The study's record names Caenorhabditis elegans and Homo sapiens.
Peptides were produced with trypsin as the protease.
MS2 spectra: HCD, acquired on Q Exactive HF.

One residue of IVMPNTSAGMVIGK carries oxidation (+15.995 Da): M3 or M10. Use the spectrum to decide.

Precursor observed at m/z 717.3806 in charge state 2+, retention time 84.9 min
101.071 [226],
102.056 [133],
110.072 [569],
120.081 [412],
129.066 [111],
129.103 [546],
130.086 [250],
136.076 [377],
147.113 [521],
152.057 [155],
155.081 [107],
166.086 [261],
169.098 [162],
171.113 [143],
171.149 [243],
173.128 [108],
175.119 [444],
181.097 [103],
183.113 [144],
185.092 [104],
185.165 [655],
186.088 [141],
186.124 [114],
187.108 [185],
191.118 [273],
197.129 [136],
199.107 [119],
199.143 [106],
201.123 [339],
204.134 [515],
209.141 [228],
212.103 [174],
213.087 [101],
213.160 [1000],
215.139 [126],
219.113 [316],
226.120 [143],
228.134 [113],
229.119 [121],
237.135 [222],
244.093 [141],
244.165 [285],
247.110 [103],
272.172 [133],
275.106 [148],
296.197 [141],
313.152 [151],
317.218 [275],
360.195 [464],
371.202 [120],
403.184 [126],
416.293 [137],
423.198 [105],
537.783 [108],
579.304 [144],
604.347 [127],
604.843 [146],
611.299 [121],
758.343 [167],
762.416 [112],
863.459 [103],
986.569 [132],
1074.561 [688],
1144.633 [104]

b3 at 360.195, y6 at 604.347 and y11 at 1074.561 can be matched with the modification on M3, but not with it on M10. The site is M3: IVM[+15.9949]PNTSAGMVIGK.

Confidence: near certain
Ion assignments: 213.160 b2, 1074.561 y11, 185.165 a2, 129.103 y1-H2O, 147.113 y1, 204.134 y2, 360.195 b3, 317.218 y3, 130.086 y1-NH3, 187.108 y2-NH3, 313.152 internal-PNT, 579.304 y12-CH4SO^2+, 296.197 b3-CH4SO, 604.347 y6, 611.299 y12^2+, 186.124 y2-H2O, 762.416 y8, 537.783 y11^2+, 863.459 y9